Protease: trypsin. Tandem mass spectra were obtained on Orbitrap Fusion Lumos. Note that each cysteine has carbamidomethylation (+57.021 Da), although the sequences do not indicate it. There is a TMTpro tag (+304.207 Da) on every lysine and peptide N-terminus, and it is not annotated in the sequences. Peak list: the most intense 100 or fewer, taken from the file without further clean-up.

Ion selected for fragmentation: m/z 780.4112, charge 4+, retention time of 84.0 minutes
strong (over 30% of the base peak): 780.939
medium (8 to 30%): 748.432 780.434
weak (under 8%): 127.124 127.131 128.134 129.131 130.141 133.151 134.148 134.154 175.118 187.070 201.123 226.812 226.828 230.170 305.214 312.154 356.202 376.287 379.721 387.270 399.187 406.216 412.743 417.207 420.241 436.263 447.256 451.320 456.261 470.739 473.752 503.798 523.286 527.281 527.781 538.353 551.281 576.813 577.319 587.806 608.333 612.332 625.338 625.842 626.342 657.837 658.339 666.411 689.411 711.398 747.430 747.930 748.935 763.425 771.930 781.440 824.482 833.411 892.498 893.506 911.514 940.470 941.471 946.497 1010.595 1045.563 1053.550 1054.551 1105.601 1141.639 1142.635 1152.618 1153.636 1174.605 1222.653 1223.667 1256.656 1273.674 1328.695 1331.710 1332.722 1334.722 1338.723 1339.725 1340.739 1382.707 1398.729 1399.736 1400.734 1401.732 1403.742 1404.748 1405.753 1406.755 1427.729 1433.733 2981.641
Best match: FSSQGEIVAALQEQGFDNINQSK (fairly confident, 90%)
PTMs: only the fixed ones | Formula: C124[13C]14H218N32[15N]4O45 | Monoisotopic mass: 3117.6228 Da | Intensity explained: 12% | Bond coverage: 7 of 22
Peak labels:
mz,ion
127.124,reporter ion
127.131,reporter ion
128.134,reporter ion
129.131,reporter ion
130.141,reporter ion
133.151,reporter ion
134.148,reporter ion
134.154,reporter ion
305.214,tag ion
451.320,y1
538.353,y2
608.333,b3-H2O
626.342,b3
666.411,y3
763.425,y4-NH3
940.470,b6
941.471,b6 isotope
1053.550,b7
1054.551,b7 isotope
1152.618,b8
1174.605,y19-NH3 2+
Looks chimeric with: DMPNALVEVLR/2 at m/z 780.94, with y1 175.118, y3 387.270, b2 551.281, b5 833.411, b6 946.497, y9 1010.595, b7 1045.563, y10 1141.639, b9 1273.674